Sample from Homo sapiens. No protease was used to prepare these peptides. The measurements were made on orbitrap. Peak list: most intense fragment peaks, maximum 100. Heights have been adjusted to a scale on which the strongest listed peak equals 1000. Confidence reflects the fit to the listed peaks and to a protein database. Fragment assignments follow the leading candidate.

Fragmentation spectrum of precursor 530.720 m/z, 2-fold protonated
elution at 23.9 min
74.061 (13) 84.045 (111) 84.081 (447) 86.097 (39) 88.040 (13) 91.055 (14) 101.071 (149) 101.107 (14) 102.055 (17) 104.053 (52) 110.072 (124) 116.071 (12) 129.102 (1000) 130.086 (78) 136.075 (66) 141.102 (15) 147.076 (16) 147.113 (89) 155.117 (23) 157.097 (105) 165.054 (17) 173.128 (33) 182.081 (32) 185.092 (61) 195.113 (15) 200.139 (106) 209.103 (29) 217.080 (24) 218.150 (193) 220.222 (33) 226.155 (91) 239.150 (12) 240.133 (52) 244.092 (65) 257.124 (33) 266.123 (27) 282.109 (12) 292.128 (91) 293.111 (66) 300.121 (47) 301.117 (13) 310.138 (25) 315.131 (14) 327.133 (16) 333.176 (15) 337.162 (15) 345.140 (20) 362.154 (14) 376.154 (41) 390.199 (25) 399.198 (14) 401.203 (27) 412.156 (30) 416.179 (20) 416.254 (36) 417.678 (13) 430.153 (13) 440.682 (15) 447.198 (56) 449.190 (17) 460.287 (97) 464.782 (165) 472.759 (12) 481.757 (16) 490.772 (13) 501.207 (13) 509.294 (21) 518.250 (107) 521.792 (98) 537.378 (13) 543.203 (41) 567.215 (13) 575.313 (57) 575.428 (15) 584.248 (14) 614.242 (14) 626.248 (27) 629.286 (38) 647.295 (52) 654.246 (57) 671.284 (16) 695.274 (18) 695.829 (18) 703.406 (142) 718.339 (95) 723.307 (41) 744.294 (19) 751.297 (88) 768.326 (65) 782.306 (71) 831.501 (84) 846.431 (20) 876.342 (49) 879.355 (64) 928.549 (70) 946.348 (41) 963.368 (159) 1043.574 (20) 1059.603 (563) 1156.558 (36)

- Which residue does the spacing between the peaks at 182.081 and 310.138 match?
  The gap amounts to 128.057; the matching residue is glutamine (Q) at residue mass 128.059.

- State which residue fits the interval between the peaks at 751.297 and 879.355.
  The gap comes to 128.058. The residue that fits is glutamine (Q), residue mass 128.059.

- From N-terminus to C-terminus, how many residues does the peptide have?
  It has 9 residues.

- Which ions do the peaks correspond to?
  182.081 -> y1 +Y; 310.138 -> y2 +Q; 447.198 -> y3 +H; 876.342 -> y7; 963.368 -> y8 +S; 185.092 -> b2 +PS; 300.121 -> b3 +D; 543.203 -> b5 +QD; 614.242 -> b6 +A; 751.297 -> b7 +H; 376.154 -> b7++; 879.355 -> b8 +Q; 292.128 -> y2-H2O; 293.111 -> y2-NH3; 501.207 -> y4-NH3; 744.294 -> y6-NH3; 946.348 -> y8-NH3; 282.109 -> b3-H2O; 157.097 -> a2; 723.307 -> a7; 84.045 -> Imm-Q-NH3; 88.040 -> Imm-D; 101.071 -> Imm-Q; 110.072 -> Imm-H; 136.075 -> Imm-Y

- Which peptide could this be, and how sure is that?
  {"PSDQDAHQY": "secure"}
Likely also present: MPKKDARTL (2+, m/z 530.30): 460.287 -> y4; 575.313 -> y5; 703.406 -> y6; 831.501 -> y7